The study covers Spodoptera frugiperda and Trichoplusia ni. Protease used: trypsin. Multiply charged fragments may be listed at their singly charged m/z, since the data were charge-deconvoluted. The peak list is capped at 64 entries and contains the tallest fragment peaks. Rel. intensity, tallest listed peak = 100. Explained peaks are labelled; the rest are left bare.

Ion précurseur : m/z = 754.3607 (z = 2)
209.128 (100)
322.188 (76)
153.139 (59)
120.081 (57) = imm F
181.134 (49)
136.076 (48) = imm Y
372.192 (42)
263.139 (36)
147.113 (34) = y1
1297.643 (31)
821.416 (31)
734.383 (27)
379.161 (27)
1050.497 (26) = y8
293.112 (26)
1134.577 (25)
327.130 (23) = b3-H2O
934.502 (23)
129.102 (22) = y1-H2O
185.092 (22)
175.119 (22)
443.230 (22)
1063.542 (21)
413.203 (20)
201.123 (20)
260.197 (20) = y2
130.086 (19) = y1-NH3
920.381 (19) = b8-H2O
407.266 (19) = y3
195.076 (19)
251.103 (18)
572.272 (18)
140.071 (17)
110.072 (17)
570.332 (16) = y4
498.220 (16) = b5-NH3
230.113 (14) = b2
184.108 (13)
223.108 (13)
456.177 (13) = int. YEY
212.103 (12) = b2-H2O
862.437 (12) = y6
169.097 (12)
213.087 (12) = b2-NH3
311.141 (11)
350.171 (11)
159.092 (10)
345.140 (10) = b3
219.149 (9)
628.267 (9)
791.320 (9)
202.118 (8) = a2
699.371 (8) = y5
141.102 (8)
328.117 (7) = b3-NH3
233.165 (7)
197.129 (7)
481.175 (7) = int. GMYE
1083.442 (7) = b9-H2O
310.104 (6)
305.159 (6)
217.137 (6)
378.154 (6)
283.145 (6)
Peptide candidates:
1. QTDIGMYEYFIK	secure
Modified residues: none
Molecular formula: C70H102N14O21S
Share of listed intensity explained: 32%
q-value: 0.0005
Precursor neutral mass: 1506.707 Da